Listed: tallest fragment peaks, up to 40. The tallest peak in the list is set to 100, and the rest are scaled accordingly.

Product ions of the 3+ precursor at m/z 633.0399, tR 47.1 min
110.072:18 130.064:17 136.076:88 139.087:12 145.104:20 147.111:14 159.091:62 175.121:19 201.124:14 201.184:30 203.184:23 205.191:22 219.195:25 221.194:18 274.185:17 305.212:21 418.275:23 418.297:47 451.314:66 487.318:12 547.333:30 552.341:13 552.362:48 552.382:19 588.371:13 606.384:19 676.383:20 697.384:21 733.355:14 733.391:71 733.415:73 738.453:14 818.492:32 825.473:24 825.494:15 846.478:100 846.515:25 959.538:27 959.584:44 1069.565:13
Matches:
1. (itraq8)-LEEGILISWTK(itraq8), probable, 90%
Molecular formula: C74[13C]14H145N19[15N]2O24
Monoisotopic mass: 1896.1182 Da
Share of listed intensity explained: 49%
Cleavages seen: 10 of 10
Protein's organism: Felis catus
Measured neutral mass: 1896.098 Da
Fragment matches: 159.09: imm. W; 201.12: int IS; 305.21: tag ion; 418.30: b1; 451.31: y1; 547.33: b2; 552.36: y2; 676.38: b3; 733.42: b4; 738.45: y3; 818.49: a5; 825.47: y4; 846.48: b5; 959.58: b6

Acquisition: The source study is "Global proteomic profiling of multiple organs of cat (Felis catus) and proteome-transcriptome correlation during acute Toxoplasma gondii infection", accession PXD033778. The origin of the sample is Felis catus. The sample: time: 7 days post-infection. Digested with trypsin. The instrument used was TripleTOF 5600.